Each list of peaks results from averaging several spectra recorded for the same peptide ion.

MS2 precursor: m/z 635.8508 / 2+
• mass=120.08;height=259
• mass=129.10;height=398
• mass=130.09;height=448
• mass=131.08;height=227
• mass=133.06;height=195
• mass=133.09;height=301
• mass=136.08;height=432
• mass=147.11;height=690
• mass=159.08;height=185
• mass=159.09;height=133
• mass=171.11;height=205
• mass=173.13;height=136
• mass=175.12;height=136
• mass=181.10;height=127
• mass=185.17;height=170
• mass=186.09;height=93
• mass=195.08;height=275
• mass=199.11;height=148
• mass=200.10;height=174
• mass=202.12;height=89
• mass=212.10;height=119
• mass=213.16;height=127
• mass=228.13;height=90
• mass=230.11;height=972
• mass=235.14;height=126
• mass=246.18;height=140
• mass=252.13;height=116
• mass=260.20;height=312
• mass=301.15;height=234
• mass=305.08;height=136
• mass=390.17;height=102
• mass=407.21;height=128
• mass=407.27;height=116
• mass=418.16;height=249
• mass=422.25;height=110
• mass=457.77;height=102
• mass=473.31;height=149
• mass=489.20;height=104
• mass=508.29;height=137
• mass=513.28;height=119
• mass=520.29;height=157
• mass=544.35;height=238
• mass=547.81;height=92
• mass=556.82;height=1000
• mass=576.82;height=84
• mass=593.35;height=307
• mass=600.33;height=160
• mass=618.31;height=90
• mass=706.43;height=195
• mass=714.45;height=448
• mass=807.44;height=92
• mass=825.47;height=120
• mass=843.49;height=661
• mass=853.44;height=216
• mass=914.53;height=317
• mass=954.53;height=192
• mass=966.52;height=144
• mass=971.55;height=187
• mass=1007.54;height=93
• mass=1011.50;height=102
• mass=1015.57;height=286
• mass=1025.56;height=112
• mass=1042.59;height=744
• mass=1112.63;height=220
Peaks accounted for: [(147.11, "y1"), (260.20, "y2"), (407.27, "y3"), (593.35, "y4"), (706.43, "y5"), (843.49, "y6"), (422.25, "y6^2"), (914.53, "y7"), (457.77, "y7^2"), (1015.57, "y8"), (508.29, "y8^2"), (1112.63, "y9"), (556.82, "y9^2"), (600.33, "y10^2"), (159.08, "b2"), (1011.50, "b9"), (129.10, "y1-H2O"), (130.09, "y1-NH3"), (547.81, "y9-H2O^2"), (131.08, "a2"), (228.13, "a3"), (171.11, "internal PT-CO"), (181.10, "internal PT-H2O"), (199.11, "internal PT"), (407.21, "internal PTAH"), (520.29, "internal PTAHI"), (120.08, "immonium F"), (159.09, "immonium W")]
Best match: ASPTAHIWFLK - confident
Modifications: none
Theoretical neutral mass: 1269.6870 Da
Cleavages seen: 10 of 10
Protein: DNA-directed RNA polymerase subunit beta' (rpoC, P0A8T7)
Residues: 108-118
Residues whose order the peaks leave open: none

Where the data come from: Species: Escherichia coli. Peptide fragmentation: HCD.